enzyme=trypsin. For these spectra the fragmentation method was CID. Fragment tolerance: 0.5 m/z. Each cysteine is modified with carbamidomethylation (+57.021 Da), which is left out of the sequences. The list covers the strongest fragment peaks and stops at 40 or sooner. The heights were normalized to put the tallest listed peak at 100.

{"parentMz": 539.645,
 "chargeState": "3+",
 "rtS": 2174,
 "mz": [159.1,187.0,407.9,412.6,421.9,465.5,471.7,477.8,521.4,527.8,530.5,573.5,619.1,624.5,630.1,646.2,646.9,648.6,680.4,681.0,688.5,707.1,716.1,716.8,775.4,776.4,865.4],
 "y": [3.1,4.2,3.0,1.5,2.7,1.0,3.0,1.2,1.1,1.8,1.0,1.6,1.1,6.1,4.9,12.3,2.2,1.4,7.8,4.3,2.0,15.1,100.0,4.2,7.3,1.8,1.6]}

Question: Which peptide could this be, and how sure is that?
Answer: SVATIRTLSIDAIEK
Match probability: 99%

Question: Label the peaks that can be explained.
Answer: 688.5 = y6, 775.4 = y7, 630.1 = y11^2+, 680.4 = y12^2+, 716.1 = y13^2+, 187.0 = b2, 421.9 = b8^2+, 707.1 = y13-H2O^2+, 159.1 = a2, 776.4 = y7 iso1

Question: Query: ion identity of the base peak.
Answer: The signal at m/z 716.1 is annotated y13^2+: the last 13 residues (ATIRTLSIDAIEK), charge 2+.